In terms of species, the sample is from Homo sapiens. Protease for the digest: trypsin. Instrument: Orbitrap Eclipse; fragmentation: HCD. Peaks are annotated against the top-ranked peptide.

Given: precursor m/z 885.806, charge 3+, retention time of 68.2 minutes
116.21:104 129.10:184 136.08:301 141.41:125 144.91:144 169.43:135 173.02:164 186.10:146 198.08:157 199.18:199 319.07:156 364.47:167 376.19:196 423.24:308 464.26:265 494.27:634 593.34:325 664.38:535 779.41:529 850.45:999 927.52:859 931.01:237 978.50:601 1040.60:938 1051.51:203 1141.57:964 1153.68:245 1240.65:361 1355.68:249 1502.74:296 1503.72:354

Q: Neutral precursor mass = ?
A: 2654.396 Da [(m/z − 1.00728) × 3].

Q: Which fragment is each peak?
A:
Y immonium	136.08
a_2	199.18
int. IFD	376.19
y_3	423.24
b_9++	464.26
y_4	494.27
y_5	593.34
y_6	664.38
y_7	779.41
y_8	850.45
b_9	927.52
y_9	978.50
b_10	1040.60
y_10	1141.57
b_11	1153.68
y_11	1240.65
y_12	1355.68
y_13	1502.74

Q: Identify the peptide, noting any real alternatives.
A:
1. LLEKSGGLEIIFDVYQADAVATFR - 99%

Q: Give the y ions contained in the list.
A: y3, y4, y5, y6, y7, y8, y9, y10, y11, y12 and y13.

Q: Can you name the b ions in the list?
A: b9, b10 and b11.

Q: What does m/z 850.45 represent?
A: Identity of m/z 850.45: y_8 - the last 8 residues (ADAVATFR), charge 1+.